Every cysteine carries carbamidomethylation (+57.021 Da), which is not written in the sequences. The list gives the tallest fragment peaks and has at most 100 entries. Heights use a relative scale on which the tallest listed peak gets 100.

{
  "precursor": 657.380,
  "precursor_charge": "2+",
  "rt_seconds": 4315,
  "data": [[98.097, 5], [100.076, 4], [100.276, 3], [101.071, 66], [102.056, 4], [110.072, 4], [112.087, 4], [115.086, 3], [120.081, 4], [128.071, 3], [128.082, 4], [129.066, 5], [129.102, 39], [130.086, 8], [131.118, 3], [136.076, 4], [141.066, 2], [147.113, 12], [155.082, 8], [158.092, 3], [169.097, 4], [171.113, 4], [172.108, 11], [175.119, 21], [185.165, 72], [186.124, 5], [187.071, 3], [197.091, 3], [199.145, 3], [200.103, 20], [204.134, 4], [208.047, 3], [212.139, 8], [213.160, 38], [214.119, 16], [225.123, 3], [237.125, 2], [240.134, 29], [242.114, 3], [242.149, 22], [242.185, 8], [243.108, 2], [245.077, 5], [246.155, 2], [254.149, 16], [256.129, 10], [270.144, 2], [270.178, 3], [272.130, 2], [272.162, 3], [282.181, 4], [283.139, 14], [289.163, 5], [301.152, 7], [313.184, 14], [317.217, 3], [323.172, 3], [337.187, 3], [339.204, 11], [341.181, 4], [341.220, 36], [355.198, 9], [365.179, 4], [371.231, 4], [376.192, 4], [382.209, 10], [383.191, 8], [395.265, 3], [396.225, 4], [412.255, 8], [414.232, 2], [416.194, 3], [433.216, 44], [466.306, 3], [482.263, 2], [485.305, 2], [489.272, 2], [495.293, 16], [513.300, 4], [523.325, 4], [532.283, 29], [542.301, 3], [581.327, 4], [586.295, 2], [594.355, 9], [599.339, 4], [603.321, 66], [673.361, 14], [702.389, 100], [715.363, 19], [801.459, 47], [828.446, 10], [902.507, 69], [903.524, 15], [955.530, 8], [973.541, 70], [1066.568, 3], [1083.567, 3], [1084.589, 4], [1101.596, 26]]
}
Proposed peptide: VLQATVVAVGSGGR
Certainty: secure, 99%
Could also be: none found
Mods: none
Molecular formula: C56H100N18O18
Monoisotopic mass: 1312.7463 Da
Share of listed intensity explained: 68%
Backbone bonds with an ion: 11 of 13
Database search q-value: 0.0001
Precursor neutral mass: 1312.745 Da
Assigned peaks:
175.119	y1
289.163	y3
376.192	y4
433.216	y5
532.283	y6
603.321	y7
702.389	y8
801.459	y9
902.507	y10
973.541	y11
1101.596	y12
213.160	b2
341.220	b3
412.255	b4
513.300	b5
158.092	y1-17
416.194	y5-17
586.295	y7-17
955.530	y11-18
542.301	y12-18^2+
599.339	y13-17^2+
495.293	b5-18
594.355	b6-18
185.165	a2
485.305	a5
171.113	internal VA
172.108	internal QA-28
199.145	internal VV
200.103	internal QA
242.149	internal LQ
254.149	internal ATV-18
272.162	internal ATV
283.139	internal QAT-18
301.152	internal QAT
371.231	internal ATVV
414.232	internal LQAT
101.071	imm(Q)
112.087	imm(R-17)

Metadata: Organism: Taeniopygia guttata. Recorded for this sample: run type: fraction series; extract: RIPA buffer protein extract, SDS-PAGE in-gel tryptic digest. Protease: trypsin. Setup: Q Exactive, HCD.